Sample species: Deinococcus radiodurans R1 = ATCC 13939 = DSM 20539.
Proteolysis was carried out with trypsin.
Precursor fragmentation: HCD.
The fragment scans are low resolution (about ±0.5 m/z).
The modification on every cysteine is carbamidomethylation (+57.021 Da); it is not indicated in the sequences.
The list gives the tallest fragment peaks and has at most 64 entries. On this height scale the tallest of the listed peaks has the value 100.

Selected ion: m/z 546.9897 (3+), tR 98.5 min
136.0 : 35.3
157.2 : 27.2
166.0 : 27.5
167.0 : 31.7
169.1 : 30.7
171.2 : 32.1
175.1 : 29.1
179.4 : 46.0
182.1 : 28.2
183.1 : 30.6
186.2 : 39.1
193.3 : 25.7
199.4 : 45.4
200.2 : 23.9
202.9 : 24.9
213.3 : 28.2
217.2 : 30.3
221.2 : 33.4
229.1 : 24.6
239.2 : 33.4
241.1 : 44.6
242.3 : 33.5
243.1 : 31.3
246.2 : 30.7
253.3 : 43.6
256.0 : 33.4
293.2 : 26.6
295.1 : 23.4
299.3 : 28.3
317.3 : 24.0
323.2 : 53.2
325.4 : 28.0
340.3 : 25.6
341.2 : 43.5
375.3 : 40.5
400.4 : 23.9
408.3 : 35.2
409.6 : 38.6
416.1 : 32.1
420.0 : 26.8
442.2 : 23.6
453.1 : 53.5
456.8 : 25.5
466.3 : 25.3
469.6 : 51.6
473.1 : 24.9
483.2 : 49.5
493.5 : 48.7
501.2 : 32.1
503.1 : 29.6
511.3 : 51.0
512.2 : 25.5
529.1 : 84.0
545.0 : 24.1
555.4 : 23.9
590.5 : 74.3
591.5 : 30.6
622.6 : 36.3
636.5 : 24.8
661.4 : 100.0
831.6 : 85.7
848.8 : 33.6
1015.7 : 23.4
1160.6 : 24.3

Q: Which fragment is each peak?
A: 175.1 [y1], 246.2 [y2], 590.5 [y5], 661.4 [y6], 831.6 [y8], 473.1 [y9++], 1015.7 [y10], 340.3 [b3], 157.2 [y1-H2O], 199.4 [a2], 591.5 [y5 iso1]

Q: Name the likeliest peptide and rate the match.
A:
1. LLLVANALGIASEQAR (99%)

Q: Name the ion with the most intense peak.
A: m/z 661.4 represents y6, namely the last 6 residues (ASEQAR), charge 1+.

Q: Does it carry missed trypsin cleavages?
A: The peptide contains none.

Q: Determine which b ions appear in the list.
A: b3.